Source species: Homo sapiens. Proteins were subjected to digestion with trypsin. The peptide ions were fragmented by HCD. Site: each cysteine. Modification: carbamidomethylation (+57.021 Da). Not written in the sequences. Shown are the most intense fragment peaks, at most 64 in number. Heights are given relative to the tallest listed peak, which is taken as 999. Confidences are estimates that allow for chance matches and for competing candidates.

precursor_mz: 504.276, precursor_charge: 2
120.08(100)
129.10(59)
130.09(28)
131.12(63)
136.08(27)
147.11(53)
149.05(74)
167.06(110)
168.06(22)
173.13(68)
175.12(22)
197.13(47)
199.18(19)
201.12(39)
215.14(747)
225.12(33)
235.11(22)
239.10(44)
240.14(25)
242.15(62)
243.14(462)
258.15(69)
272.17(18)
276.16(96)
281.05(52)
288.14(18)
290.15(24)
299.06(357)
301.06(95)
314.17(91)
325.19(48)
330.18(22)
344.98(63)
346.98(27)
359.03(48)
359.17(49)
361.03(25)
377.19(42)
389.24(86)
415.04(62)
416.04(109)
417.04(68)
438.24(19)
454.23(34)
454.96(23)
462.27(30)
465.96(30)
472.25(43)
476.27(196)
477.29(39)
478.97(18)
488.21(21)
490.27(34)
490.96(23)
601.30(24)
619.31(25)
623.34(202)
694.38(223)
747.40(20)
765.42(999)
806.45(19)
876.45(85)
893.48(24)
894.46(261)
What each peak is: 765.42 is y7 | 215.14 is a2 | 243.14 is b2 | 894.46 is y8 | 694.38 is y6 | 623.34 is y5 | 476.27 is y4 | 120.08 is Imm-F | 276.16 is y2 | 314.17 is b3 | 389.24 is y3 | 876.45 is y8-H2O | 258.15 is y2-H2O | 173.13 is SL-CO internal | 129.10 is y1-H2O | 147.11 is y1 | 377.19 is AAFS internal | 201.12 is SL internal | 225.12 is b2-H2O | 130.09 is y1-NH3 | 619.31 is b6 | 601.30 is b6-H2O | 290.15 is AAF internal | 235.11 is FS internal | 747.40 is y7-H2O
Ranked matches:
  LQ[Deamidated]AAFSLEK, very strong
Share of listed intensity explained: 68%
Bonds covered: 8 of 8
Protein: COMM domain-containing protein 10 (COMMD10, Q9Y6G5)
Protein positions: 57-65